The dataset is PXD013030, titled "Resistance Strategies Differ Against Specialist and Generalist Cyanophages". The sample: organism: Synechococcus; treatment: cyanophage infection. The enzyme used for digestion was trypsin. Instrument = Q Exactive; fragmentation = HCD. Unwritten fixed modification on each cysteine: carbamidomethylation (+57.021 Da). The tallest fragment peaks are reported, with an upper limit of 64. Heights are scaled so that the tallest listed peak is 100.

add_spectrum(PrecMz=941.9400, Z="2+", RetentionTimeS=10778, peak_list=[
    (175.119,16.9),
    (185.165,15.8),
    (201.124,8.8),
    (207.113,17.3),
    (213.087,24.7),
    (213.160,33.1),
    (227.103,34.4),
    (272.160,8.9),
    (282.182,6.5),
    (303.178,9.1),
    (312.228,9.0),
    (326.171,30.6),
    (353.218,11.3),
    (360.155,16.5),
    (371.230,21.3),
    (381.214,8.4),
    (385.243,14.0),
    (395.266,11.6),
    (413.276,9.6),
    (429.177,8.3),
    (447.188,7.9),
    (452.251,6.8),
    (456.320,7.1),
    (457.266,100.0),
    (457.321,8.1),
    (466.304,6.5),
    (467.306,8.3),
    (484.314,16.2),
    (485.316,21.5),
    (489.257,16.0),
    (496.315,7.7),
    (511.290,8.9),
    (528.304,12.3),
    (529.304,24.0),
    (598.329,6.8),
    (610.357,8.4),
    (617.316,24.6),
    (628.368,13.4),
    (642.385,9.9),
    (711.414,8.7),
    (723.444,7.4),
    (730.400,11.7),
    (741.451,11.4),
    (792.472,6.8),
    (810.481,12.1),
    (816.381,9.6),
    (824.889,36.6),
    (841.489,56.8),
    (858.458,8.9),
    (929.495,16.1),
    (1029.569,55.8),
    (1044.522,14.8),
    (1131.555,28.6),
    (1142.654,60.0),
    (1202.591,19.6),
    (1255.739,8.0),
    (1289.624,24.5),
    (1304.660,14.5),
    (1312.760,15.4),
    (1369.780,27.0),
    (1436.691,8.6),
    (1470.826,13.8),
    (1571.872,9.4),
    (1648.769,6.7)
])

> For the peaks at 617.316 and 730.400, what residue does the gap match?
Difference 113.084, in line with leucine or isoleucine (L/I) (residue mass 113.084).

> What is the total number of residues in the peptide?
Number of residues: 16.

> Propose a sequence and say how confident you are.
SFPDFSASDAQIQWQR
Confidence: 0.99
Next best: none found

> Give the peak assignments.
m/z 175.119: y1
m/z 207.113: a2
m/z 303.178: y2
m/z 360.155: internal-FPD
m/z 429.177: b4-H2O
m/z 447.188: b4
m/z 489.257: y3
m/z 617.316: y4
m/z 730.400: y5
m/z 816.381: y14-NH3^2+
m/z 824.889: y14^2+
m/z 858.458: y6
m/z 929.495: y7
m/z 1044.522: y8
m/z 1131.555: y9
m/z 1202.591: y10
m/z 1289.624: y11
m/z 1436.691: y12
m/z 1648.769: y14

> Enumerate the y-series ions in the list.
y1, y2, y3, y4, y5, y6, y7, y8, y9, y10, y11, y12 and y14.

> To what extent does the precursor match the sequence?
A theoretical m/z of 941.9396 puts the error at +0.5 ppm.

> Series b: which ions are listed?
b4.

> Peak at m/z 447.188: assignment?
m/z 447.188 = b4; the first 4 residues (SFPD), charge 1+.